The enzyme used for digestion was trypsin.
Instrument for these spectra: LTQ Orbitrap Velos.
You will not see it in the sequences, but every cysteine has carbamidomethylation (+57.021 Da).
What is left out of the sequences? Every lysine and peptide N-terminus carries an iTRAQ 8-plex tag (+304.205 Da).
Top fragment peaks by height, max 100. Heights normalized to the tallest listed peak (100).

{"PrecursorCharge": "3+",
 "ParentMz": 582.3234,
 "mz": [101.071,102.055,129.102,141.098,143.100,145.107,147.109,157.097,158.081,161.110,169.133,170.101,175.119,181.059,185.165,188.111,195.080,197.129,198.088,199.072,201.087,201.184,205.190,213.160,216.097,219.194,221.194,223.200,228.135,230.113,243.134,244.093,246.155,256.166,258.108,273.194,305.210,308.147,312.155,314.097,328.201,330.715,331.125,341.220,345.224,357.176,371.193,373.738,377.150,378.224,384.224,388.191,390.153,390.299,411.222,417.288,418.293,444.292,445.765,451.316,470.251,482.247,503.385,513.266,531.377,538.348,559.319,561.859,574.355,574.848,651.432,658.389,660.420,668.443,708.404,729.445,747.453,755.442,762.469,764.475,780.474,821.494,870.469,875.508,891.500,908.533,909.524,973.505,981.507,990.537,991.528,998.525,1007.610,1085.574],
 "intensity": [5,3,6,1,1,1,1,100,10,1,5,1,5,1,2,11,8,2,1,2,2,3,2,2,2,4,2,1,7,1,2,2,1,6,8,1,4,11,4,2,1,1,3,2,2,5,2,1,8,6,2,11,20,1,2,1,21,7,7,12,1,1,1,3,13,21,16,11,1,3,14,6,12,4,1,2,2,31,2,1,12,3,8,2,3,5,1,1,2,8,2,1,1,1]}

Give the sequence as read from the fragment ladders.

Precursor m/z 582.3234, charge 3+, neutral mass 1743.948 Da.

With water plus a proton (19.018) as the starting point, the y ladder from the C-terminus reads:
y1 175.119: +156.101 = R
y2 246.155: +71.036 = A
y3 345.224: +99.069 = V
y4 444.292: +99.068 = V
y5 559.319: +115.027 = D
y6 658.389: +99.070 = V
y7 755.442: +97.053 = P
y8 870.469: +115.027 = D
y9 998.525: +128.056 = Q
y10 1085.574: +87.049 = S
From the final y ion to the whole peptide (MH+): 659.38 = a stretch of undetermined residues

The b series is read from the N-terminus and starts from a proton (1.007):
b1 418.293: +417.286 = L/I with the terminal +304.21
b2 531.377: +113.084 = L/I
b3 660.420: +129.043 = E
b4 747.453: +87.033 = S
b5 875.508: +128.055 = Q
b6 990.537: +115.029 = D

LLESQDPVDVVAR matches; calculated mass 1743.967 Da. Note that the steps do not separate L from I.

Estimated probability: 90%
Marked peaks: immonium Q 101.07, immonium E 102.06, y_1 175.12, y_2 246.16, intact tag 305.21, DPV internal 312.16, y_3-NH3 328.20, SQD internal 331.13, y_3 345.22, y_7 2+ 378.22, a_1 390.30, PVDV internal 411.22, b_1 418.29, y_4 444.29, a_2 503.39, b_2 531.38, y_5 559.32, y_6 658.39, b_3 660.42, b_4-H2O 729.45, b_4 747.45, y_7 755.44, y_8 870.47, b_5 875.51, b_6-NH3 973.51, y_9-NH3 981.51, b_6 990.54, y_9 998.53, y_10 1085.57